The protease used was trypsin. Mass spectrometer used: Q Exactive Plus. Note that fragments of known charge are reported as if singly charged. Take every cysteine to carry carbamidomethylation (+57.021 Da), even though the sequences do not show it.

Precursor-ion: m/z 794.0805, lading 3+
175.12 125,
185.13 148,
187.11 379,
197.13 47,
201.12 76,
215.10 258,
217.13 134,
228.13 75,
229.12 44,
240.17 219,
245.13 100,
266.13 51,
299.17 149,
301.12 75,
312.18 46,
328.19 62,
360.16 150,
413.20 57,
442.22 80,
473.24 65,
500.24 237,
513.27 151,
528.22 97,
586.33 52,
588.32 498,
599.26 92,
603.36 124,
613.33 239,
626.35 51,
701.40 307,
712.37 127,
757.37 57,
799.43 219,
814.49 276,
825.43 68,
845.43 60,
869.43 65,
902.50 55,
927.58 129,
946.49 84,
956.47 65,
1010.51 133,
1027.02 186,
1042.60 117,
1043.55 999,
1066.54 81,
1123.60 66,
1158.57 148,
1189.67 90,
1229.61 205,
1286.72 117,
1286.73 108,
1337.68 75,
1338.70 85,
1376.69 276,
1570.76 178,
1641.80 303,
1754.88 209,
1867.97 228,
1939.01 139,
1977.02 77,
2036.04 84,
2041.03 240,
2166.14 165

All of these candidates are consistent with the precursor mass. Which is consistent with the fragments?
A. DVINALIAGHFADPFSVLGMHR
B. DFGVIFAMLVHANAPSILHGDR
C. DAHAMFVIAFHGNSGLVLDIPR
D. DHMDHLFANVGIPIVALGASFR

The answer is A, DVINALIAGHFADPFSVLGMHR.

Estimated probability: 0.99
Matched peaks:
175.12: y1
185.13: internal-AL
187.11: a2
215.10: b2
217.13: internal-PF-CO
228.13: internal-IN
245.13: internal-PF
266.13: internal-AGH
299.17: internal-INA
312.18: y2
328.19: b3
360.16: internal-DPF
500.24: y4
513.27: b5
613.33: y5
626.35: b6
757.37: y13(2+)
799.43: y7
869.43: y16-NH3(2+)
946.49: y8
1027.02: y19(2+)
1043.55: y9
1158.57: y10
1229.61: y11
1337.68: b13
1338.70: b13 isotope
1376.69: y12
1570.76: y14
1641.80: y15
1754.88: y16
1867.97: y17
1939.01: y18
2036.04: y19-NH3
2166.14: y20